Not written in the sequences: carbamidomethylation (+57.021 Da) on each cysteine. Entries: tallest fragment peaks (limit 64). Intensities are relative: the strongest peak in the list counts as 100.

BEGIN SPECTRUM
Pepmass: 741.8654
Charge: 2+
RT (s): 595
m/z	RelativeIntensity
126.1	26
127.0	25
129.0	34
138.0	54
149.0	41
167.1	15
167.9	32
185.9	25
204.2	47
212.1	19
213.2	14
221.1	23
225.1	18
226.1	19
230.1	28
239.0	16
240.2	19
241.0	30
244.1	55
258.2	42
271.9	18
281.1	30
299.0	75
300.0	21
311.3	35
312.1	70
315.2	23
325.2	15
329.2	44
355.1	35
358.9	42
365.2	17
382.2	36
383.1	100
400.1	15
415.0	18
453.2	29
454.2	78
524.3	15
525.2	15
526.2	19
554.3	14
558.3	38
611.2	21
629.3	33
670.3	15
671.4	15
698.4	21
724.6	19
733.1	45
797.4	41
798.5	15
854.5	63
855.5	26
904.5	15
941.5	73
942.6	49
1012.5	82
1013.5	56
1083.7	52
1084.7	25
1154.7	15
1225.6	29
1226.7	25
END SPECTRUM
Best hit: QEAAAASGPAAGGEAPK
Match confidence: 0.99
Formula: C61H99N19O24
Explained intensity: 65%
Bond coverage: 10 of 16
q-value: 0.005
Protein: Brain abundant membrane attached signal protein 1 (BASP1, A0A8D0PSH7)
Location: 109-125
Neutral mass: 1481.716 Da
Residues whose order the peaks leave open: Q1-E2, P9-A11, G12-E14, P16-K17
Assigned peaks:
129.0	y1-18
226.1	y2-18
230.1	a2
240.2	b2-18
241.0	b2-17
244.1	y2
258.2	b2
311.3	b3-18
312.1	b3-17
315.2	y3
329.2	b3
382.2	b4-18
383.1	b4-17
400.1	b4
453.2	b5-18
454.2	b5-17
524.3	b6-18
525.2	b6-17
558.3	y6
611.2	b7-18
629.3	y7 or b7
733.1	precursor-18^2
797.4	y9
798.5	y9 M+1
854.5	y10
855.5	y10 M+1
941.5	y11
942.6	y11 M+1
1012.5	y12
1013.5	y12 M+1
1083.7	y13
1084.7	y13 M+1
1154.7	y14
1225.6	y15
1226.7	y15 M+1

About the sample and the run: Organism(s): Sus scrofa domesticus. The sample: strain: Yorkshire; material: seminal plasma extracellular vesicles; extract: ultracentrifugation-isolated vesicles, urea lysis, FASP trypsin digest. The proteins had been digested by trypsin. MS instrument: Orbitrap Fusion | fragmentation: HCD. Fragments were measured at unit resolution, so match them within 0.5 m/z.